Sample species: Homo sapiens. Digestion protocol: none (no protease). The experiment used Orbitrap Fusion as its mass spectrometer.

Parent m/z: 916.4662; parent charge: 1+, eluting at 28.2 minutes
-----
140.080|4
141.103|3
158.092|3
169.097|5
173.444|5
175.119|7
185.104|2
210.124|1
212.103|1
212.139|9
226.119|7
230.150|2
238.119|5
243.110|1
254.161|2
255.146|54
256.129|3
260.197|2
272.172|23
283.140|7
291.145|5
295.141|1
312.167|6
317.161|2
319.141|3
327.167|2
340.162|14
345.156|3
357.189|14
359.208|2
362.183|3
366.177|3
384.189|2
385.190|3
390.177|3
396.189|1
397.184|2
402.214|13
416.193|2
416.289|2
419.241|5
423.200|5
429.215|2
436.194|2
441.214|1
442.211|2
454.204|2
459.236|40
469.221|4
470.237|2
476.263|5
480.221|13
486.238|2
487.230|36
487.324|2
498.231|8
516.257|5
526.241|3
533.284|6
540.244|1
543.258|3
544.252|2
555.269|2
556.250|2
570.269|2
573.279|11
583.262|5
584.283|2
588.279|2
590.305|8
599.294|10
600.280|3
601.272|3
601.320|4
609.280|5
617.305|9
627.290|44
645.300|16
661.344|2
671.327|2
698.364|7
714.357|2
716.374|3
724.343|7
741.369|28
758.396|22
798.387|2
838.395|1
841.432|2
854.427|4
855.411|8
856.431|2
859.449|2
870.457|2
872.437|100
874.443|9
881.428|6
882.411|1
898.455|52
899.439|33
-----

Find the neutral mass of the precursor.
Evaluating 1 × (m/z − 1.00728) gives 915.459 Da.

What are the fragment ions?
175.119 y1+ +R; 272.172 y2+ +P; 419.241 y3+ +F; 476.263 y4+ +G; 533.284 y5+ +G; 590.305 y6+ +G; 661.344 y7+ +A; 758.396 y8+ +P; 859.449 y9+ +T; 256.129 b3+ +GTP; 327.167 b4+ +A; 384.189 b5+ +G; 441.214 b6+ +G; 498.231 b7+ +G; 645.300 b8+ +F; 254.161 y2-H2O+; 516.257 y5-NH3+; 573.279 y6-NH3+; 741.369 y8-NH3+; 841.432 y9-H2O+; 366.177 b5-H2O+; 423.200 b6-H2O+; 480.221 b7-H2O+; 627.290 b8-H2O+; 724.343 b9-H2O+; 470.237 a7+; 617.305 a8+; 898.455 prec-H2O+; 899.439 prec-NH3+; 226.119 int. PAG; 243.110 int. AGGG; 283.140 int. PAGG; 319.141 int. GGGF; 340.162 int. PAGGG; 487.230 int. PAGGGF

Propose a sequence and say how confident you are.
{"GTPAGGGFPR": 0.99}

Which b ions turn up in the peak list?
b3, b4, b5, b6, b7 and b8.

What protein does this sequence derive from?
mRNA decay activator protein ZFP36L1 (ZFP36L1, Q07352), residues 42 to 51.

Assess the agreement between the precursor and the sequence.
The expected m/z is 916.4635, making the error +2.9 ppm.

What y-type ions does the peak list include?
y1, y2, y3, y4, y5, y6, y7, y8 and y9.